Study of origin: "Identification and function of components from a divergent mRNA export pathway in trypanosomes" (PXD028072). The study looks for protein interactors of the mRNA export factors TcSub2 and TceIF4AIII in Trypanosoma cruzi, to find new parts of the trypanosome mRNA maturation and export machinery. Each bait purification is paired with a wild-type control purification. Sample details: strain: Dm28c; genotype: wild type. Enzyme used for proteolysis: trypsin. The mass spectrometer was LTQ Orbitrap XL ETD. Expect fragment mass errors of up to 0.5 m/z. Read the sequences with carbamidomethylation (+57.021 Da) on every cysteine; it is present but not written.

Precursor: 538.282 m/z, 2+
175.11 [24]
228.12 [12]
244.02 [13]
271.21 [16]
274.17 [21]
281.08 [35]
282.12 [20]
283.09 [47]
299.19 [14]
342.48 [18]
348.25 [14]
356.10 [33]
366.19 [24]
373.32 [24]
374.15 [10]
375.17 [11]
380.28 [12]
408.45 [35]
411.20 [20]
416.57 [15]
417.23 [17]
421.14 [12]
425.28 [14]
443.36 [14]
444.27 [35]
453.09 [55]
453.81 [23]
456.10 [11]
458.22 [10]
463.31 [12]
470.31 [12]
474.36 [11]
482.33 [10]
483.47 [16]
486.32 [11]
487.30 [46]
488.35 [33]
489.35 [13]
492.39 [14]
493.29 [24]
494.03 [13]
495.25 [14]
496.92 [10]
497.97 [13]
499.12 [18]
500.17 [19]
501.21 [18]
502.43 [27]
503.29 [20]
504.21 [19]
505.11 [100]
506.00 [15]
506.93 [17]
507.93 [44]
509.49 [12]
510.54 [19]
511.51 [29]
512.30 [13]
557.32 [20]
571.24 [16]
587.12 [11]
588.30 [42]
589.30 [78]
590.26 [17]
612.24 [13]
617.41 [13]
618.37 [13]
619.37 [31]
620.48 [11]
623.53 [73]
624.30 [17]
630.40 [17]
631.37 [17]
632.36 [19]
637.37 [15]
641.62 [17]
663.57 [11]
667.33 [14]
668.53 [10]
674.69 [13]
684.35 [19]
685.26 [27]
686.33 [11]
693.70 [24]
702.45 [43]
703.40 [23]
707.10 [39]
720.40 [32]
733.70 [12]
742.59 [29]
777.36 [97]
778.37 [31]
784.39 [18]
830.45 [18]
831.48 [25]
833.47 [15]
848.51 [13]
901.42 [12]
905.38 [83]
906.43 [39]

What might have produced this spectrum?
AVGAGMTDVVR [0.99]

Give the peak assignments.
175.11 y1
274.17 y2
373.32 y3
589.30 y5
720.40 y6
777.36 y7
848.51 y8
905.38 y9
228.12 b3
299.19 b4
356.10 b5
487.30 b6
588.30 b7
901.42 b10
470.31 y4-H2O
830.45 y8-H2O
281.08 b4-H2O
685.26 b8-H2O
784.39 b9-H2O
271.21 a4
590.26 y5 13C
686.33 b8-H2O 13C
778.37 y7 13C
906.43 y9 13C

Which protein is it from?
Delta-4 fatty acid desaturase (TCDM_08271, V5ASK8), residues 9 to 19.